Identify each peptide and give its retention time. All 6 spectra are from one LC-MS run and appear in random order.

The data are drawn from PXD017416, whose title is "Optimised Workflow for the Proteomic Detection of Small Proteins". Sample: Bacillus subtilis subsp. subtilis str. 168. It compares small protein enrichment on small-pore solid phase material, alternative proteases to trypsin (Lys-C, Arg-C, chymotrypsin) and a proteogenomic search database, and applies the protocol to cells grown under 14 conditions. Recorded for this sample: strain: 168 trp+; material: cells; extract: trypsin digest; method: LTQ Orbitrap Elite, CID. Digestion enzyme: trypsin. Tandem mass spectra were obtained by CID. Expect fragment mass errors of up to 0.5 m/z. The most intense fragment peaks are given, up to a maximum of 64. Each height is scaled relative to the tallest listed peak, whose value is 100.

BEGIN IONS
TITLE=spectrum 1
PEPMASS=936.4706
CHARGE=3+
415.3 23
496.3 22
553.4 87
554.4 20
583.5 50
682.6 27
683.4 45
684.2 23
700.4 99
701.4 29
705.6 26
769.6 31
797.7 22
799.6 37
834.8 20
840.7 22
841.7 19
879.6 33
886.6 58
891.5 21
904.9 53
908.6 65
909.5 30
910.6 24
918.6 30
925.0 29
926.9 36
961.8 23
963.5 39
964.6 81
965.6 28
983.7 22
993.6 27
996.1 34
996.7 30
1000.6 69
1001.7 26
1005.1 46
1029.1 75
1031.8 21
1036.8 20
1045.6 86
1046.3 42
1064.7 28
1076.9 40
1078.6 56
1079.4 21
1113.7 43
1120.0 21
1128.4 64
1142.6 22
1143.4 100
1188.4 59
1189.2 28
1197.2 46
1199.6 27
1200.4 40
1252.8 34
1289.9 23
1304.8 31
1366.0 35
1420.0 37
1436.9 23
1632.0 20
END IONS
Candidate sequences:
* TLLSPNGGGEPTGALAEEINSVFGSFDK (prob. 0.90)
Ions assigned:
y4	496.3
y5	553.4
y6	700.4
y7	799.6
y8	886.6
y9	1000.6
y10	1113.7
y24²⁺	1197.2
b4	415.3
b9	797.7
b14	1252.8
b15	1366.0
b16	1436.9
b19²⁺	904.9
b20²⁺	961.8
b21²⁺	1005.1
b23²⁺	1128.4
b25²⁺	1200.4
y6-H2O	682.6
y9-NH3	983.7
b21-H2O²⁺	996.1
b22-H2O²⁺	1045.6
b7 or b15²⁺	683.4
y5 13C	554.4
y6 13C	701.4
y9 13C	1001.7
Recorded at 149.3 min

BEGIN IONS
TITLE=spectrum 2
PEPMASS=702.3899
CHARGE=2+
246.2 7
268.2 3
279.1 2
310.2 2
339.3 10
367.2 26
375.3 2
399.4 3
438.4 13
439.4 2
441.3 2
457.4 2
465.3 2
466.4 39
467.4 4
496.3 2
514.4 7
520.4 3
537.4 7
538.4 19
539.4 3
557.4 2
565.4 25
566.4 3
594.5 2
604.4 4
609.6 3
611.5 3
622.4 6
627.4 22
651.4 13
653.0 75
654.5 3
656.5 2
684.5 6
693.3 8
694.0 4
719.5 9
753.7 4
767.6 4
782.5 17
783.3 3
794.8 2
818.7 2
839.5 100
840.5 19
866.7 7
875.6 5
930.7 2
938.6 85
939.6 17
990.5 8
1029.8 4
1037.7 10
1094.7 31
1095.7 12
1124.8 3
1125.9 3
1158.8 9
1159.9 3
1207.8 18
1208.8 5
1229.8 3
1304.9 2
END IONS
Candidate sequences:
* VPLGVVGMIYEAR (prob. 0.99)
Ions assigned:
y2	246.2
y3	375.3
y4	538.4
y5	651.4
y6	782.5
y7	839.5
y8	938.6
y9	1037.7
y10	1094.7
y11	1207.8
y12	1304.9
y12²⁺	653.0
b3	310.2
b4	367.2
b5	466.4
b6	565.4
b7	622.4
b9	866.7
b11	1158.8
b12	1229.8
y4-H2O	520.4
a4	339.3
a5	438.4
a6	537.4
a7	594.5
b5 13C	467.4
y4 13C	539.4
b6 13C	566.4
y6 13C	783.3
y7 13C	840.5
y8 13C	939.6
y10 13C	1095.7
b11 13C	1159.9
y11 13C	1208.8
Recorded at 111.9 min

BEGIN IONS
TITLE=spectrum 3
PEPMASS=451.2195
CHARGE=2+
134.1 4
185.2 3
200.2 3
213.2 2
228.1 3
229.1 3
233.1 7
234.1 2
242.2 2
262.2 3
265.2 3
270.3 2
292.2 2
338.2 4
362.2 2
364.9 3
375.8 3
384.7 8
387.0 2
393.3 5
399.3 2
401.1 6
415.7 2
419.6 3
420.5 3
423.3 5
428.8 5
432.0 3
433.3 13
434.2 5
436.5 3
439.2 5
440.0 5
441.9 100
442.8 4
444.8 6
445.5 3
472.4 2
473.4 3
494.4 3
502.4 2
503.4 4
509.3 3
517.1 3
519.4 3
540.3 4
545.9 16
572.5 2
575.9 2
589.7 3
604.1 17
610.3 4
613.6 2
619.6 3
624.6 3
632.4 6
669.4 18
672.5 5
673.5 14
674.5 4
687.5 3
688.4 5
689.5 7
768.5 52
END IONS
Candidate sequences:
* KYTFEVD (prob. 0.95)
Ions assigned:
y1	134.1
y2	233.1
y3	362.2
y4	509.3
y5	610.3
b2	292.2
b3	393.3
b4	540.3
b5	669.4
b6	768.5
b6²⁺	384.7
precursor-H2O²⁺	441.9
Recorded at 53.5 min

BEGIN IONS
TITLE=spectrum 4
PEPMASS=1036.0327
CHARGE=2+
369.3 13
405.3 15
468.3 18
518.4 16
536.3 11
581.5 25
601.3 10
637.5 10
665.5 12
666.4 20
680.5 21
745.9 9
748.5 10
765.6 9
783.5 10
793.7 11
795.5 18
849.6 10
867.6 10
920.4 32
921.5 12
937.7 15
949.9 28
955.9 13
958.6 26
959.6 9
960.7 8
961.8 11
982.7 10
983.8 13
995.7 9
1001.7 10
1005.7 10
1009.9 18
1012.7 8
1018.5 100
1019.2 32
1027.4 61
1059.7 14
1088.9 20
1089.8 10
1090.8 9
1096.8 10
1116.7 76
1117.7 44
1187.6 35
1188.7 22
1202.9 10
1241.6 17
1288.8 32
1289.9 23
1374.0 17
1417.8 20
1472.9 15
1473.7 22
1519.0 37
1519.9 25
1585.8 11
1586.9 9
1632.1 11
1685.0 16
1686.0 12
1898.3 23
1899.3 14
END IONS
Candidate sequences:
* QPLTLTETAGTYDVLVNVH (prob. 0.90)
Ions assigned:
y3	369.3
y4	468.3
y5	581.5
y6	680.5
y7	795.5
y8	958.6
y9	1059.7
y10	1116.7
y11	1187.6
y12	1288.8
y13	1417.8
y14	1519.0
y15	1632.1
b7	783.5
b10	1012.7
b6-NH3	637.5
b7-H2O	765.6
b8-NH3	867.6
b14-H2O	1472.9
b14-NH3	1473.7
b16-H2O	1685.0
precursor-H2O²⁺	1027.4
y8 13C	959.6
y10 13C	1117.7
y11 13C	1188.7
y12 13C	1289.9
y14 13C	1519.9
Recorded at 117.5 min

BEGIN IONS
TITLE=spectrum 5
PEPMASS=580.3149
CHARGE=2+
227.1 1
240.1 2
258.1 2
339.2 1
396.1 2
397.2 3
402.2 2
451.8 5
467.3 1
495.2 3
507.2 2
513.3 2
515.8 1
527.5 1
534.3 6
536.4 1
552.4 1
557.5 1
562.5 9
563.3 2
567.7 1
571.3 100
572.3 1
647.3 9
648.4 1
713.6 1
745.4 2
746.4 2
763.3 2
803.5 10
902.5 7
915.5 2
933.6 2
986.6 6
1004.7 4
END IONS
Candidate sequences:
* EQVGVIHGIAH (prob. 0.99)
Ions assigned:
y5	534.3
y6	647.3
y8	803.5
y9	902.5
y9²⁺	451.8
b5	513.3
b9	933.6
b10	1004.7
b2-H2O	240.1
b4-H2O	396.1
b5-H2O	495.2
b10-H2O	986.6
precursor-H2O²⁺	571.3
y6 13C	648.4
Recorded at 42.3 min

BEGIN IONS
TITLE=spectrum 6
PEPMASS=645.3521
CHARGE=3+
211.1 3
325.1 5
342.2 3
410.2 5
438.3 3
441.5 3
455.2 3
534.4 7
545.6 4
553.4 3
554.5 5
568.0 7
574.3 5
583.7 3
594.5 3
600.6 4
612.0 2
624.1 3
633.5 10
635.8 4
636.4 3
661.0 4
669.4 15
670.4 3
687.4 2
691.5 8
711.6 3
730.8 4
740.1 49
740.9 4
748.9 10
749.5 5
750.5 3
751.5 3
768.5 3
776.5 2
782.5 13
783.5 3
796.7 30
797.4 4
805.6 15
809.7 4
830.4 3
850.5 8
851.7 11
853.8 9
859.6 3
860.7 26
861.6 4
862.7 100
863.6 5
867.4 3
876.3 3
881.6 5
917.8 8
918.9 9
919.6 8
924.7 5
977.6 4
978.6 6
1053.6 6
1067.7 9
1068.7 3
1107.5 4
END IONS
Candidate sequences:
* PINLDNTVGEVLSQHGLK (prob. 0.99)
Ions assigned:
y6	669.4
y7	782.5
y8	881.6
y10	1067.7
y10²⁺	534.4
y13²⁺	691.5
y14²⁺	748.9
y15²⁺	805.6
y16²⁺	862.7
y17²⁺	918.9
b2	211.1
b4	438.3
b5	553.4
b7	768.5
b10	1053.6
b12²⁺	633.5
b15²⁺	809.7
y14-H2O²⁺	740.1
y15-H2O²⁺	796.7
y16-H2O²⁺ or y16-NH3²⁺	853.8
y6 13C	670.4
y7 13C	783.5
y10 13C	1068.7
Recorded at 109.8 min